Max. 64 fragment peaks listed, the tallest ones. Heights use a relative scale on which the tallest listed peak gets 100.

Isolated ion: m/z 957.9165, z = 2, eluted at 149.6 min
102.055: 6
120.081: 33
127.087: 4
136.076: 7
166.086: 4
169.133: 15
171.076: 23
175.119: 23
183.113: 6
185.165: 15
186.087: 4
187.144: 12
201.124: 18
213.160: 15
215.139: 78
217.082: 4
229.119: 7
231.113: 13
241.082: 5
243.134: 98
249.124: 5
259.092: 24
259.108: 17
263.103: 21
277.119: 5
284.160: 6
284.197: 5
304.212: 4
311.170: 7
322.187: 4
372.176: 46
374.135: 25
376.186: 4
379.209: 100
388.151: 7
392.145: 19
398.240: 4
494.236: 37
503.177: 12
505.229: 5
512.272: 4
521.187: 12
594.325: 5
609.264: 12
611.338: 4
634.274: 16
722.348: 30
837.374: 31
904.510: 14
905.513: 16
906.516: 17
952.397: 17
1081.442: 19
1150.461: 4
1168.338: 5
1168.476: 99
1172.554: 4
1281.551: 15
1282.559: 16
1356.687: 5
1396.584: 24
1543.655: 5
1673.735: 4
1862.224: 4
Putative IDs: {"LEEFDISEDDIDDGFR": "99%"}
Chemical formula: C82H119N19O34 | Monoisotopic mass: 1913.8167 Da | Cleavages seen: 14 of 15 | Precursor neutral mass: 1913.818 Da | Specificity: one end was not made by the enzyme | Stretches of unproven order: L1-E2
Marked peaks: 379.209 [y3], 1168.476 [y10], 243.134 [b2], 215.139 [a2], 372.176 [b3], 494.236 [y4], 120.081 [imm F], 837.374 [y7], 722.348 [y6], 374.135 [int(EFD-H2O)], 259.092 [int(EE)], 1396.584 [y12], 175.119 [y1], 263.103 [int(FD)], 1081.442 [y9], 392.145 [int(EFD)], 201.124 [int(IS)], 952.397 [y8], 259.108 [int(EF-H2O)], 1282.559 [y11 13C], 634.274 [b5], 1281.551 [y11], 521.187 [int(EEFD)], 609.264 [y5], 229.119 [int(DI)], 102.055 [imm E], 183.113 [int(IS-H2O)], 241.082 [int(EE-H2O)], 1543.655 [y13], 249.124 [int(EF-CO)], 277.119 [int(EF)], 505.229 [int(EFDI)], 376.186 [int(FDI)], 1150.461 [y10-H2O], 217.082 [int(SE)], 322.187 [y2]

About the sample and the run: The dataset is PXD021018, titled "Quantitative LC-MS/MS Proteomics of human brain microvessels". The sample was taken from Homo sapiens. Label-free quantitative proteomics of microvessels isolated from human brain samples to measure drug-metabolizing enzymes, transporters and other proteins for use in physiologically based pharmacokinetic models. The samples are individual donor brains. Digest: trypsin. Fragmentation: HCD; instrument: Q Exactive HF.